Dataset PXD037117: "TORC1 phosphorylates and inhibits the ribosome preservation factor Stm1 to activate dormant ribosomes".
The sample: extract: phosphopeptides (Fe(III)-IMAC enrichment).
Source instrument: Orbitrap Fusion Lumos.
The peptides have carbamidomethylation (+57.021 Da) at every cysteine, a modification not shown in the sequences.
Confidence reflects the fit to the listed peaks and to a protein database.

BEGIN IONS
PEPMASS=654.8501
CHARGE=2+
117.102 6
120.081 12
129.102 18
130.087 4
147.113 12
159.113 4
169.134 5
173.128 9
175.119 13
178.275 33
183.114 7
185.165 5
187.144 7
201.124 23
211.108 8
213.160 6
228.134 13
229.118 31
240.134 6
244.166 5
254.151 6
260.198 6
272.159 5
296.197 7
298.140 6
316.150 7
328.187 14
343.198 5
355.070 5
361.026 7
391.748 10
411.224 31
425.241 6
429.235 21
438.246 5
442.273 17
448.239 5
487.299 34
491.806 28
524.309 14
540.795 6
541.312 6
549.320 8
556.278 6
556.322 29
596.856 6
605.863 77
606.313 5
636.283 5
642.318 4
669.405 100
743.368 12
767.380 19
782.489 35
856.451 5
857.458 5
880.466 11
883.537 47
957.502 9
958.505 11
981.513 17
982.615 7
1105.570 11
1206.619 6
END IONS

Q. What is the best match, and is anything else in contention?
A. LDVTILS[Phospho]PSRK
P(correct): 0.85
Not ruled out: LDVTILSPS[Phospho]RK [0.10]
The doubt is over which residue is modified.

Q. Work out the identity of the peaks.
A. 129.102 [y1-H2O]; 130.087 [y1-NH3]; 147.113 [y1]; 201.124 [a2]; 211.108 [b2-H2O]; 229.118 [b2]; 298.140 [int. DVT-H2O]; 316.150 [int. DVT]; 328.187 [b3]; 391.748 [y7-H3PO4++]; 411.224 [b4-H2O]; 429.235 [b4]; 442.273 [y8-H3PO4++]; 487.299 [y4]; 491.806 [y9-H3PO4++]; 524.309 [b5-H2O]; 540.795 [y9++]; 549.320 [y10-H3PO4++]; 556.322 [y5-H3PO4]; 605.863 [parent-H3PO4++]; 636.283 [y5-H2O]; 669.405 [y6-H3PO4]; 767.380 [y6]; 782.489 [y7-H3PO4]; 880.466 [y7]; 883.537 [y8-H3PO4]; 981.513 [y8]; 982.615 [y9-H3PO4]

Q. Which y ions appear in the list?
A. y1, y4, y6, y7, y8 and y9.